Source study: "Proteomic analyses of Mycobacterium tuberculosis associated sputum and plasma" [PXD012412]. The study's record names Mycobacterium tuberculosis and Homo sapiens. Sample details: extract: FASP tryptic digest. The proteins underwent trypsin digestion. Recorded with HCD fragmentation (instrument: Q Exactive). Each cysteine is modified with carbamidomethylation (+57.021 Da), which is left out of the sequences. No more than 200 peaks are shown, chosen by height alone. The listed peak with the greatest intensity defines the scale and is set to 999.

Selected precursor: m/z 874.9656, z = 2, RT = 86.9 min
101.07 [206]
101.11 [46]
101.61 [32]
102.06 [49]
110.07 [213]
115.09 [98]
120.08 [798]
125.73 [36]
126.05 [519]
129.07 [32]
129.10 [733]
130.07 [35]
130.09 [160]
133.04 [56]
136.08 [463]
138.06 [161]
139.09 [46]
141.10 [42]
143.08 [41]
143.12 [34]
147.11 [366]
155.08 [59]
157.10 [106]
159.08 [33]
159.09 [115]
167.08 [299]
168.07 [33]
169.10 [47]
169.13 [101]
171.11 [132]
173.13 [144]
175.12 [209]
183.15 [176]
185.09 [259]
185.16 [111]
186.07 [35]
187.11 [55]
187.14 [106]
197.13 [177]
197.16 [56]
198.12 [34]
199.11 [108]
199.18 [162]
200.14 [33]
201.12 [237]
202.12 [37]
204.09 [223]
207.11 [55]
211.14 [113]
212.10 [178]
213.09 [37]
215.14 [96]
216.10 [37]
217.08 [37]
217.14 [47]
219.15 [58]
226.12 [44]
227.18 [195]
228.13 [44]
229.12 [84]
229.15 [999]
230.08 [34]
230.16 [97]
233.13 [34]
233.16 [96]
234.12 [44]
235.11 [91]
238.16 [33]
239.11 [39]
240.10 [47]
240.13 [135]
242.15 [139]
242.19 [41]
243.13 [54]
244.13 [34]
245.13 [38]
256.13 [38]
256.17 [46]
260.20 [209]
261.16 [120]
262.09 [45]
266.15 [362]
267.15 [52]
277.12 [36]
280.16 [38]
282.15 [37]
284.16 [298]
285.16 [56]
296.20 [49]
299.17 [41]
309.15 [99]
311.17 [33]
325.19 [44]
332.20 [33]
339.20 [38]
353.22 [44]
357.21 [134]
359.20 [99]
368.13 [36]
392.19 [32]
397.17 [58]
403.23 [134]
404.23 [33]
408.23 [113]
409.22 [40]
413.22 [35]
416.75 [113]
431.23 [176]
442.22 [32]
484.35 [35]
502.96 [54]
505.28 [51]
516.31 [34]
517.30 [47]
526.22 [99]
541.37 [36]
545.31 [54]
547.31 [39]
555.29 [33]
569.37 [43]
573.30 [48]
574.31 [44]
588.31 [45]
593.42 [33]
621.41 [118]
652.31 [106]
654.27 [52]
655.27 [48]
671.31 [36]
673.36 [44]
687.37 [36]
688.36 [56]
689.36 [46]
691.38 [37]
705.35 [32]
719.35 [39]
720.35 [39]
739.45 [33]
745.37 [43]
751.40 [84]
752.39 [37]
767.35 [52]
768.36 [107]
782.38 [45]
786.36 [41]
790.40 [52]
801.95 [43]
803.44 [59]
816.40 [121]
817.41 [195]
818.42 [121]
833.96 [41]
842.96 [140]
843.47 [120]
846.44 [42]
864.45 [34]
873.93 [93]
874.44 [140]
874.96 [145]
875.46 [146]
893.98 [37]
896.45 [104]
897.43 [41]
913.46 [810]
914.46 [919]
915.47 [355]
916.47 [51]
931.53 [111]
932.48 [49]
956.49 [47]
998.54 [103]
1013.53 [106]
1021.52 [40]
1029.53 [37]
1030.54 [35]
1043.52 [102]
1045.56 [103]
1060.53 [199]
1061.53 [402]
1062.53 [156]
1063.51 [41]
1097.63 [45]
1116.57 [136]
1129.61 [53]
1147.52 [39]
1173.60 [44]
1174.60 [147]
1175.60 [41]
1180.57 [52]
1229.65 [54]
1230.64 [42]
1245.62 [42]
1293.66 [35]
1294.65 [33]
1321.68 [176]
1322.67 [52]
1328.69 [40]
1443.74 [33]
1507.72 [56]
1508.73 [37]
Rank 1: KLDVLSNDLVM[Oxidation]NMLK
Posterior probability: 0.85
Lower-ranked matches: other 0.15
Chemical formula: C75H133N19O24S2 | Theoretical neutral mass: 1747.9212 Da | Precursor mass error: -2.6 ppm | Intensity explained: 14% | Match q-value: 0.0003 | Taxon: Homo sapiens | Observed mass: 1747.917 Da
Annotated peaks:
m/z 147.11: y1
m/z 260.20: y2
m/z 505.28: y4
m/z 652.31: y5
m/z 1180.57: y10
m/z 1293.66: y11
m/z 242.19: b2
m/z 357.21: b3
m/z 569.37: b5
m/z 1097.63: b10
m/z 745.37: b13²⁺
m/z 129.10: y1-H2O
m/z 130.09: y1-NH3
m/z 588.31: y5-CH4SO
m/z 1029.53: y9-CH4SO
m/z 1116.57: y10-CH4SO
m/z 1229.65: y11-CH4SO
m/z 688.36: y12-NH3²⁺
m/z 339.20: b3-H2O
m/z 101.11: a1
m/z 541.37: a5
m/z 842.96: parent-CH4SO²⁺
m/z 874.96: parent²⁺
m/z 843.47: parent-CH4SO²⁺ iso1
m/z 1030.54: y9-CH4SO iso1